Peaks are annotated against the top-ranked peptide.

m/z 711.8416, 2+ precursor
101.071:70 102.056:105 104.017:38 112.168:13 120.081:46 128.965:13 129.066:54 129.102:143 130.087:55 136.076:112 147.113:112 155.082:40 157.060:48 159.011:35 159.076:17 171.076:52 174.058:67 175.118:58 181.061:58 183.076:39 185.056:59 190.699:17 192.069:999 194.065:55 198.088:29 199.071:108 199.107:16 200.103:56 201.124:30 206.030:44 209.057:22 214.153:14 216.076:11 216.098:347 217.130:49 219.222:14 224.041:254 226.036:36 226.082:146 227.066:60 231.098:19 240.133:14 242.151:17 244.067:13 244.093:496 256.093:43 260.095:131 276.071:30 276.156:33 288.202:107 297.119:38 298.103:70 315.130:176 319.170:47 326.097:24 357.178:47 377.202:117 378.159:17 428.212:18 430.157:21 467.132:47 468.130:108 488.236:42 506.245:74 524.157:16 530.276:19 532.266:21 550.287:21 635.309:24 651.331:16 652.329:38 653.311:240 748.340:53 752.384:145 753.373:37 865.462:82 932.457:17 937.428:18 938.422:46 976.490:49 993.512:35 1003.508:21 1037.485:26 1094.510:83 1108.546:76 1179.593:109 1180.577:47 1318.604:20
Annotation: [(147.113, "y1 +K"), (276.156, "y2 +E"), (377.202, "y3 +T"), (506.245, "y4 +Q[+0.9840]"), (653.311, "y5 +F"), (752.384, "y6 +V"), (865.462, "y7 +L"), (1108.546, "y9 +DQ"), (1179.593, "y10 +A"), (244.093, "b2 +NE"), (315.130, "b3 +A"), (430.157, "b4 +D"), (129.102, "y1-H2O"), (130.087, "y1-NH3"), (488.236, "y4-H2O"), (635.309, "y5-H2O"), (976.490, "y8-NH3"), (226.082, "b2-H2O"), (227.066, "b2-NH3"), (297.119, "b3-H2O"), (298.103, "b3-NH3"), (216.098, "a2"), (357.178, "int. DQL"), (428.212, "int. ADQL"), (101.071, "Imm-Q"), (102.056, "Imm-E"), (120.081, "Imm-F")]
Best hit: NEADQLVFQ[+0.9840]TEK
Est. probability: 99%
PTMs: deamidation on Q9
Precursor error: +0.8 ppm
Bond coverage: 10 of 11
Protein's organism: Bacillus subtilis
Observed mass: 1421.669 Da
Residues whose order the peaks leave open: N1-E2

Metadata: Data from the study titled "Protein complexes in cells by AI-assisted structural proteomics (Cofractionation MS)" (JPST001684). Origin (species): Bacillus subtilis subsp. subtilis str. 168. Experimental condition: strain: 168. The peptides come from proteins digested with trypsin. Instrument of acquisition: Q Exactive.